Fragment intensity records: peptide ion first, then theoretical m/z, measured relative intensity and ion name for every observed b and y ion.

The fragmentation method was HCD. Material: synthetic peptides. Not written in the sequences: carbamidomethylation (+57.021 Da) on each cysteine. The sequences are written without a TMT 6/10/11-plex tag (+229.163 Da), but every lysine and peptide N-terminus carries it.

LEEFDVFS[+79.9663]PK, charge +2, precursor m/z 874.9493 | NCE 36
343.254:340 b1,
376.276:280 y1,
472.297:320 b2,
473.328:999 y2,
601.339:260 b3,
748.408:110 b4,
863.435:889 b5,
962.503:220 b6,
1109.572:50 b7

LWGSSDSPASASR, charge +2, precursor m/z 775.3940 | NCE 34
175.119:210 y1,
262.151:40 y2,
333.188:30 y3,
343.254:789 b1,
420.220:40 y4,
491.257:20 y5,
529.334:210 b2,
586.355:90 b3,
588.310:130 y6,
673.387:70 b4,
675.342:999 y7,
790.369:30 y8,
875.446:470 b6,
877.401:40 y9,
962.478:160 b7,
964.433:50 y10,
1021.454:200 y11,
1130.568:40 b9,
1207.534:320 y12,
1217.600:30 b10,
1288.637:20 b11,
1375.669:30 b12

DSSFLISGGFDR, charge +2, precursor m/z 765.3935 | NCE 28
175.119:999 y1,
345.197:519 b1,
432.229:120 b2,
519.261:130 b3,
551.257:110 y5,
638.289:170 y6,
666.330:180 b4,
751.373:210 y7,
779.414:549 b5,
892.498:450 b6,
979.530:150 b7,
1093.573:100 b9,
1185.590:410 y11,
1355.668:619 b11

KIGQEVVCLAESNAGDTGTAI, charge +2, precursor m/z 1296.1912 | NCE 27
462.256:131 y5,
587.428:279 b1,
634.304:164 y7,
700.512:246 b2,
705.341:213 y8,
757.534:49 b3,
778.965:246 b10^2,
819.384:147 y9,
843.487:311 b11^2,
885.592:115 b4,
887.003:197 b12^2,
906.416:246 y10,
944.024:246 b13^2,
979.543:573 b14^2,
1008.053:131 b15^2,
1014.635:164 b5,
1035.459:164 y11,
1065.567:999 b16^2,
1106.496:164 y12,
1113.703:262 b6,
1116.091:442 b17^2,
1195.125:688 b19^2,
1212.772:590 b7,
1219.580:65 y13,
1230.644:508 b20^2,
1372.802:147 b8,
1379.611:131 y14,
1485.886:246 b9,
1556.923:197 b10,
1685.966:147 b11

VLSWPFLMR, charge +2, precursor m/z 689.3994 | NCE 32
175.119:809 y1,
306.159:90 y2,
329.239:999 b1,
419.243:40 y3,
442.323:490 b2,
529.355:480 b3,
566.312:30 y4,
663.365:430 y5,
715.434:799 b4,
812.487:20 b5,
849.444:220 y6,
936.476:519 y7,
959.555:480 b6,
1049.560:939 y8,
1072.639:290 b7,
1203.680:180 b8

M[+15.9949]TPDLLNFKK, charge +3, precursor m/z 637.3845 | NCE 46
367.270:60 y2^2,
376.276:999 y1,
377.206:190 b1,
440.805:150 y3^2,
478.253:80 b2,
497.826:220 y4^2,
554.368:220 y5^2,
610.910:470 y6^2,
668.424:80 y7^2,
690.333:160 b4,
716.950:609 y8^2,
733.534:200 y2,
767.474:40 y9^2,
803.417:40 b5,
880.602:170 y3,
916.501:10 b6,
994.645:270 y4,
1107.729:110 y5,
1220.813:30 y6,
1335.840:30 y7,
1432.893:40 y8,
1533.940:60 y9,
1534.870:60 b9

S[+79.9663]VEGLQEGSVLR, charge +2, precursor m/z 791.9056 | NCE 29
175.119:839 y1,
288.203:150 y2,
387.271:70 y3,
397.169:999 b1,
496.237:50 b2,
531.325:709 y5,
625.280:340 b3,
660.367:170 y6,
682.301:110 b4,
788.426:180 y7,
795.385:210 b5,
901.510:70 y8,
923.444:100 b6,
958.532:509 y9,
1052.486:90 b7,
1087.574:270 y10,
1186.643:300 y11

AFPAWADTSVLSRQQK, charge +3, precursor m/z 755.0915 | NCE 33
301.207:589 b1,
376.276:360 y1,
394.751:20 y4^2,
438.267:20 y5^2,
448.276:729 b2,
504.334:90 y2,
544.343:40 y7^2,
587.859:30 y8^2,
616.366:230 b4,
632.393:120 y3,
638.383:999 y9^2,
695.896:60 y10^2,
802.445:80 b5,
816.441:40 b13^2,
824.454:120 y12^2,
859.973:60 y13^2,
873.482:30 b6,
875.526:40 y5,
908.499:669 y14^2,
944.499:30 b15^2,
982.034:230 y15^2,
988.509:200 b7,
1275.758:20 y9,
1390.785:20 y10,
1461.822:20 y11

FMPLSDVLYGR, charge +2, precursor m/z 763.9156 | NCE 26
175.119:180 y1,
232.140:50 y2,
377.239:569 b1,
395.204:60 y3,
508.288:929 y4,
510.280:140 y9^2,
575.800:30 y10^2,
607.356:999 y5,
718.416:80 b4,
722.383:80 y6,
805.448:30 b5,
809.415:50 y7,
920.475:869 b6,
1019.552:919 y9,
1132.627:190 b8,
1150.593:360 y10,
1295.691:60 b9,
1352.712:50 b10

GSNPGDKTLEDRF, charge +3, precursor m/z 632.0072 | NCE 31
166.086:45 y1,
287.192:45 b1,
322.187:636 y2,
374.224:45 b2,
437.214:431 y3,
488.267:227 b3,
557.816:182 b7^2,
569.327:999 y7^2,
608.340:204 b8^2,
626.840:45 y8^2,
642.341:23 b5,
664.882:182 b9^2,
703.878:159 y10^2,
729.404:613 b10^2,
757.368:409 b6,
760.899:23 y11^2,
786.917:704 b11^2,
804.415:23 y12^2

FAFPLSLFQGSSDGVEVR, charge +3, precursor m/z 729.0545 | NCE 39
175.119:270 y1,
274.187:190 y2,
280.164:230 y5^2,
403.230:50 y3,
448.276:280 b2,
559.320:450 y5,
595.344:999 b3,
674.347:80 y6,
761.379:60 y7,
805.481:160 b5,
848.411:130 y8,
892.513:310 b6,
905.432:470 y9,
1005.597:120 b7,
1033.491:180 y10,
1180.559:90 y11

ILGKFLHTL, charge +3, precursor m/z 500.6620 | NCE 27
132.102:10 y1,
233.150:230 y2,
343.254:20 b1,
370.208:90 y3,
435.812:90 b4^2,
509.347:260 b5^2,
565.889:999 b6^2,
634.418:500 b7^2

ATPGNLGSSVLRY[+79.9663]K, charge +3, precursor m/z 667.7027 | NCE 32
301.207:380 b1,
376.276:280 y1,
402.255:589 b2,
444.749:160 y4^2,
494.283:130 y5^2,
537.799:90 y6^2,
581.315:140 y7^2,
609.826:200 y8^2,
619.305:160 y2,
666.368:130 y9^2,
670.372:210 b5,
691.901:140 b12^2,
751.900:200 y11^2,
775.406:70 y3,
783.456:110 b6,
800.427:999 y12^2,
813.416:70 b13^2,
840.478:80 b7,
850.950:370 y13^2,
927.510:70 b8,
1113.610:80 b10

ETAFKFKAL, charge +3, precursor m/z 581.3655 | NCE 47
203.139:70 y2,
359.213:999 b1,
460.260:669 b2,
518.316:190 b5^2,
531.298:749 b3,
532.865:40 y5^2,
560.397:360 y3,
591.850:80 b6^2,
606.399:50 y6^2,
641.918:50 y7^2,
678.366:430 b4,
692.442:170 y8^2,
707.465:440 y4